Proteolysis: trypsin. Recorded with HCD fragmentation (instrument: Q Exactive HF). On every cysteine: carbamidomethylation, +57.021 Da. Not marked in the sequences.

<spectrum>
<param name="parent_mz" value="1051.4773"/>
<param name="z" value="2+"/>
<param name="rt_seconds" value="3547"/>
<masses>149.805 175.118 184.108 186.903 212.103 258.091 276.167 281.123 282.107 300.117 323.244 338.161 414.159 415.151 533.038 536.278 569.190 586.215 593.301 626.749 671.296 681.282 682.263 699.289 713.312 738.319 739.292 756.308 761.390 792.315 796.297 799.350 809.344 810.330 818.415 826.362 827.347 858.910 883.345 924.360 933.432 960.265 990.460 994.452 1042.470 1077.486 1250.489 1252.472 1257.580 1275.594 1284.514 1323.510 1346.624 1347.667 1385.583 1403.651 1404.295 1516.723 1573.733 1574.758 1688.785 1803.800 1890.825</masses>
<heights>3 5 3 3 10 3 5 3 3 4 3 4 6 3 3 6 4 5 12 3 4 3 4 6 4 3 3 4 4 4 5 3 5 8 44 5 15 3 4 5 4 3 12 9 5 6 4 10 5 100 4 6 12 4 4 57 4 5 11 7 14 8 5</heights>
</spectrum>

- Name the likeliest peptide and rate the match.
  NPSDN(deam)GIGAPTSGDGPAGPYTR
How sure: high, 95%
Also possible: none in contention

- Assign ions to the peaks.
  - y1, 175.118
- a2, 184.108
- b2, 212.103
- y2, 276.167
- b3-H2O, 281.123
- b3-NH3, 282.107
- internal PSD, 300.117
- b4, 414.159
- y4, 536.278
- b6-NH3, 569.190
- b6, 586.215
- y5, 593.301
- a7, 671.296
- b7-H2O, 681.282
- b7-NH3, 682.263
- b7, 699.289
- b8-H2O, 738.319
- b8-NH3, 739.292
- b8, 756.308
- y7, 761.390
- a9, 799.350
- b9-H2O, 809.344
- b9-NH3, 810.330
- y8, 818.415
- b9, 827.347
- y9, 933.432
- y10, 990.460
- y21(2+), 994.452
- p-H2O(2+), 1042.470
- y11, 1077.486
- y13-H2O, 1257.580
- y13, 1275.594
- b14, 1284.514
- b15-H2O, 1323.510
- y14, 1346.624
- y15, 1403.651
- y16, 1516.723
- y17, 1573.733
- y18, 1688.785
- y19, 1803.800
- y20, 1890.825

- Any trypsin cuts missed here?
  None present.

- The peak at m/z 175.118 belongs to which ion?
  The peak at m/z 175.118 comes from y1, that is, the last residue (R), charge 1+.